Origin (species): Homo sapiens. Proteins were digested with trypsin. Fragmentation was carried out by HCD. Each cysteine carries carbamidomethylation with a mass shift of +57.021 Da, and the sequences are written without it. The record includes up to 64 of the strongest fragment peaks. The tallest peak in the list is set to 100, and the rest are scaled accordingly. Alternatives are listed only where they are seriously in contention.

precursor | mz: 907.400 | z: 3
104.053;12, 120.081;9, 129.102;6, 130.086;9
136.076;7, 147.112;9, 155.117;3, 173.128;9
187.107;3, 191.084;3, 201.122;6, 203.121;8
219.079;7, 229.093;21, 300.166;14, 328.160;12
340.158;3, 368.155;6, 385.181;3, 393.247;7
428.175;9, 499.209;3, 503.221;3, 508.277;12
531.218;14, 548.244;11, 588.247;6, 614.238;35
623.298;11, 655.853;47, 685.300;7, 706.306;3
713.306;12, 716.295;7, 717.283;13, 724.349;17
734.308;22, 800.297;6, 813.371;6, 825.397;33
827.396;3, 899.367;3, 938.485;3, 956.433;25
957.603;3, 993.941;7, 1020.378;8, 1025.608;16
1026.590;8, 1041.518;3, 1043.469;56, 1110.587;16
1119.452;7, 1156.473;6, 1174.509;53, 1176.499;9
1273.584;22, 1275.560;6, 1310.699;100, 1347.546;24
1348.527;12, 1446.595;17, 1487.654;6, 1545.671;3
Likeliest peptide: GGNVGYGEPSDQADVVMSMTTDDFVK isolated at M+1 (prob. 0.90)
Elemental formula: C114H175N29O44S2; Backbone bonds with an ion: 16 of 25; From protein: Hydroxysteroid dehydrogenase-like protein 2 (HSDL2, Q6YN16); Location: 353-378
Matched peaks: 147.11 [y1], 393.25 [y3], 508.28 [y4], 623.30 [y5], 724.35 [y6], 825.40 [y7], 956.43 [y8], 1043.47 [y9], 1174.51 [y10], 1273.58 [y11], 229.09 [b3], 328.16 [b4], 385.18 [b5], 548.24 [b6], 734.31 [b8], 1347.55 [b14], 1446.60 [b15], 1545.67 [b16], 129.10 [y1-H2O], 130.09 [y1-NH3], 368.16 [b5-NH3], 531.22 [b6-NH3], 716.30 [b8-H2O], 717.28 [b8-NH3], 300.17 [a4], 191.08 [internal MS-CO], 219.08 [internal MS], 428.18 [internal PSDQ], 499.21 [internal PSDQA], 614.24 [internal PSDQAD], 104.05 [M immonium], 120.08 [F immonium], 136.08 [Y immonium]